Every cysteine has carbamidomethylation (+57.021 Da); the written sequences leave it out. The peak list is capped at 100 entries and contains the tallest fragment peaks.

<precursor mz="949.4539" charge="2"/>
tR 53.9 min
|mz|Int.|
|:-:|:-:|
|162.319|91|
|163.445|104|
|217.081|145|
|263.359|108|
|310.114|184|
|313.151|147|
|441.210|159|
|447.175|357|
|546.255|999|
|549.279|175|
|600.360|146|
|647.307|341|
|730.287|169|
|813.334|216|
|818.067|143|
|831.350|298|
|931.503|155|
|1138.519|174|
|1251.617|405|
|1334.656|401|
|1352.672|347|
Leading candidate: S(+27.99)GHHPGETPPLITPGSAQS
Est. probability: 0.20
Lower-ranked matches: (+27.99)-SGHHPGETPPLITPGSAQS, probability 0.20
Labelled peaks for the first candidate: 217.081 is y2-NH3+ | 310.114 is b3+ | 313.151 is internal-PGSA | 441.210 is internal-PGSAQ | 447.175 is b4+ | 546.255 is y6+ | 647.307 is y7+ | 730.287 is b7+ | 813.334 is b8-H2O+ | 831.350 is b8+ | 1138.519 is b11+ | 1251.617 is b12+ | 1334.656 is b13-H2O+ | 1352.672 is b13+

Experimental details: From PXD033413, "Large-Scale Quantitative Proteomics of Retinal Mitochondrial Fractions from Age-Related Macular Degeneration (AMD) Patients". The material is from Homo sapiens. The peptides come from proteins digested with trypsin. What were the spectra measured on? Orbitrap Fusion Lumos.